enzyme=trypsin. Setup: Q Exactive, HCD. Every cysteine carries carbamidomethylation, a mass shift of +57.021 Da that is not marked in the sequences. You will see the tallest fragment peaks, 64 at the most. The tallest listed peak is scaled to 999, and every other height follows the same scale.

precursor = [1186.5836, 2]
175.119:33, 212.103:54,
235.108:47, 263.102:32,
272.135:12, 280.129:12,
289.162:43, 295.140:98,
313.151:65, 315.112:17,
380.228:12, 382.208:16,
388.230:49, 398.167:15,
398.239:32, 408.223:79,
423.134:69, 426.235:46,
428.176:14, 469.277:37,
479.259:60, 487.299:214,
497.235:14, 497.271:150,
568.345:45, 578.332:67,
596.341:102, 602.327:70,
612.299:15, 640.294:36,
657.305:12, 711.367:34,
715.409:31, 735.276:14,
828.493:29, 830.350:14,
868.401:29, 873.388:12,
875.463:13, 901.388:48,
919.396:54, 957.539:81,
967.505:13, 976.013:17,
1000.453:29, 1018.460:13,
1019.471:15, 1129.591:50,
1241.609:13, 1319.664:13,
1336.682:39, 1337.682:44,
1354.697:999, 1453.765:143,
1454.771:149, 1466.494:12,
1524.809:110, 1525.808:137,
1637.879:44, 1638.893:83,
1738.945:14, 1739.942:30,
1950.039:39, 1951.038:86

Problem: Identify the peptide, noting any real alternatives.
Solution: DFCPGGTLAVPQGDEIIDVVNR (prob. 0.99)

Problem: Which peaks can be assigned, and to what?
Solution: 175.119 (y1), 289.162 (y2), 388.230 (y3), 487.299 (y4), 602.327 (y5), 715.409 (y6), 828.493 (y7), 957.539 (y8), 1129.591 (y10), 1354.697 (y12), 1453.765 (y13), 1524.809 (y14), 1637.879 (y15), 1738.945 (y16), 1950.039 (y19), 263.102 (b2), 423.134 (b3), 735.276 (b7), 919.396 (b9), 1018.460 (b10), 272.135 (y2-17), 1336.682 (y12-18), 1337.682 (y12-17), 830.350 (b8-18), 901.388 (b9-18), 1000.453 (b10-18), 235.108 (a2), 212.103 (internal PGG), 313.151 (internal PGGT), 315.112 (internal CPG), 382.208 (internal VPQG), 398.167 (internal PQGD), 426.235 (internal PGGTL), 497.271 (internal PGGTLA), 640.294 (internal PQGDEI), 1019.471 (b10 isotope), 1454.771 (y13 isotope), 1525.808 (y14 isotope), 1638.893 (y15 isotope), 1739.942 (y16 isotope), 1951.038 (y19 isotope)

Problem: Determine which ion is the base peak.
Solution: The identity of the m/z 1354.697 peak is y12: the last 12 residues (PQGDEIIDVVNR), charge 1+.